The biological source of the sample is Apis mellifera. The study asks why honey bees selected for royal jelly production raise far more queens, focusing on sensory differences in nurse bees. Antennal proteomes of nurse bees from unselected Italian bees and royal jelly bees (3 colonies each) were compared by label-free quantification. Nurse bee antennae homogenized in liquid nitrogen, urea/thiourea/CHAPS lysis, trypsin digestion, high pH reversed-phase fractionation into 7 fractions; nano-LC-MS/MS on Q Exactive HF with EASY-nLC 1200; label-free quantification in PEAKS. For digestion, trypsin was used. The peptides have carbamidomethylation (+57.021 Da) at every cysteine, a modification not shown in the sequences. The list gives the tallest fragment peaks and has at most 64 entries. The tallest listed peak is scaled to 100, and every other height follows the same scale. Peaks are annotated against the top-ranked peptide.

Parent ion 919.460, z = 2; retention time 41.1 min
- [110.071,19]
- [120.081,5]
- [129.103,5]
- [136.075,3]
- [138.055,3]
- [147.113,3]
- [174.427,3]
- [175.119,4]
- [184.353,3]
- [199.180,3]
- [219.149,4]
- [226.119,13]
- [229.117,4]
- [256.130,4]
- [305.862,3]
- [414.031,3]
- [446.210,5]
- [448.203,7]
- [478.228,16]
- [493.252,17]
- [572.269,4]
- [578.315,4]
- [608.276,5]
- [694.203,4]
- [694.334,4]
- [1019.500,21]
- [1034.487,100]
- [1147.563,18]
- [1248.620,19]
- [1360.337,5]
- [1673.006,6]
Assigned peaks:
m/z 175.119: y1 +R
m/z 493.252: y4 +NGF
m/z 608.276: y5 +D
m/z 1034.487: y9
m/z 1147.563: y10 +I
m/z 1248.620: y11 +T
m/z 226.119: internal PQ
m/z 229.117: internal ID
m/z 110.071: imm(H)
m/z 120.081: imm(F)
Proposed peptides:
1. INPQHTIPTIDDNGFR	0.90
Elemental formula: C80H124N24O26 | Calculated monoisotopic mass: 1836.9119 Da | Share of listed intensity explained: 64% | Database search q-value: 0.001 | Source protein: Glutathione S-transferase D1 isoform X1 (409490, A0A7M7GUY7) | Residues: 71-86 | Organism: Apis mellifera | Precursor neutral mass: 1836.905 Da